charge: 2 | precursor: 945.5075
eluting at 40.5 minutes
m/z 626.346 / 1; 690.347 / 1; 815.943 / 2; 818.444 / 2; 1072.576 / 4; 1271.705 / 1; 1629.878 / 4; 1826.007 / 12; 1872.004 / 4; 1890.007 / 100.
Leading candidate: LM[Oxidation]TGSIAKPYLTSHIGGK
Certainty: 0.60
Neutral mass: 1889.000 Da
Fragment ions: b7-CH4SO 626.35, b7 690.35, b8 818.44, y10 1072.58, y12 1271.71, b15 1629.88, parent 1890.01

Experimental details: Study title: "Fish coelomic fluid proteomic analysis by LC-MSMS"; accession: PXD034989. The digesting enzyme was trypsin. The spectra were recorded on timsTOF Pro.